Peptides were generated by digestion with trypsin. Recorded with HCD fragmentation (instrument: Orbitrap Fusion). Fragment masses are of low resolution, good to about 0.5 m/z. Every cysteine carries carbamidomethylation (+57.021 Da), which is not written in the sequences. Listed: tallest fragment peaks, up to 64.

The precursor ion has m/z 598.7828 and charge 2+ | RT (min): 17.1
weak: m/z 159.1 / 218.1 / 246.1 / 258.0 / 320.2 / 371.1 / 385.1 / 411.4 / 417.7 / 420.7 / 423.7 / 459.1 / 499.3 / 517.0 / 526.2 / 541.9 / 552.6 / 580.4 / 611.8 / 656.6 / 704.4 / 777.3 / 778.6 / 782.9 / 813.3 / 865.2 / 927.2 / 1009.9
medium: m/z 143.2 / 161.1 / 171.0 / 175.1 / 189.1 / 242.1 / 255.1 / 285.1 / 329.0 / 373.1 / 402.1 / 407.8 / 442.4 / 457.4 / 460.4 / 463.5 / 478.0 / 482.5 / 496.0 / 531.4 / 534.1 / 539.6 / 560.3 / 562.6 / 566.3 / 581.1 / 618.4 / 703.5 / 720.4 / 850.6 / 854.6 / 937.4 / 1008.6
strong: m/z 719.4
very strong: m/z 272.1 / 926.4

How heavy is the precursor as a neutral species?
Neutral mass = 2 × (m/z − 1.00728) = 1195.551 Da.

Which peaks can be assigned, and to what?
  272.1 y2+
  719.4 y7+
  618.4 y6+
  171.0 b2-H2O+
  189.1 b2+
  460.4 y4+
  175.1 y1+
  937.4 y9+
  531.4 y5+
  496.0 y10-H2O++
  329.0 b4-H2O+
  442.4 y4-H2O+
  242.1 b3-H2O+
  720.4 y7+ isotope
  1008.6 y10+
  161.1 a2+
  255.1 y2-NH3+

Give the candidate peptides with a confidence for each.
1. TSASMTSASTPR - 99%

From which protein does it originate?
beta-N-acetylhexosaminidase (TK0001_2308, A0A2N9AP16), residues 2 to 13; number of other genes with the same peptide: 1.